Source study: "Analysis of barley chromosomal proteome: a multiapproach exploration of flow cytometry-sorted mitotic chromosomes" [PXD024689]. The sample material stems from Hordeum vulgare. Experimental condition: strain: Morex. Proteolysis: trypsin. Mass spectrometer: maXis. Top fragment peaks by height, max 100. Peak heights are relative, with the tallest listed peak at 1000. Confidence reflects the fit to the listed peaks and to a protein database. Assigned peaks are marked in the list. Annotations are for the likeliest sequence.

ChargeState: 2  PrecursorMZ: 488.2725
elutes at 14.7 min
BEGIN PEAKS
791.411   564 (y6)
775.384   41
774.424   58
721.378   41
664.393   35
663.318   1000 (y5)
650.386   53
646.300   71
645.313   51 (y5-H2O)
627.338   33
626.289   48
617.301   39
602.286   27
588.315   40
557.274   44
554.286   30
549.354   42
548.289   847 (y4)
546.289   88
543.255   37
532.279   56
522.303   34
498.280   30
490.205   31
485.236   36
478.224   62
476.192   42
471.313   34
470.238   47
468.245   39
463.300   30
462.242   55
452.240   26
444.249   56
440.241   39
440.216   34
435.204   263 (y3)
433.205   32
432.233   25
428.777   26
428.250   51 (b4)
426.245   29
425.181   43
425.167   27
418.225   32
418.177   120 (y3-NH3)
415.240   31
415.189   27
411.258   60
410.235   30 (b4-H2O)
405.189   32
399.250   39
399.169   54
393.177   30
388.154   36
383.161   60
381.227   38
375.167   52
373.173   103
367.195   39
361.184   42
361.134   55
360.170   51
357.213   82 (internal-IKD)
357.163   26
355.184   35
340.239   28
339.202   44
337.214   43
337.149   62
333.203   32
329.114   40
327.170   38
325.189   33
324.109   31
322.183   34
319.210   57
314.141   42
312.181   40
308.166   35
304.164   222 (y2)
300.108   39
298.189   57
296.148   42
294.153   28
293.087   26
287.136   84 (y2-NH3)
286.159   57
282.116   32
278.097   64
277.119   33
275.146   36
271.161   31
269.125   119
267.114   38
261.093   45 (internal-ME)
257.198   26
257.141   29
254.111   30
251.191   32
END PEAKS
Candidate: AIKDLMER
Match probability: 0.99
Calculated mass: 974.5219 Da
Precursor error: +8.8 ppm
Protein: 40S ribosomal protein S25 (F2CW48)
Position in protein: 80-87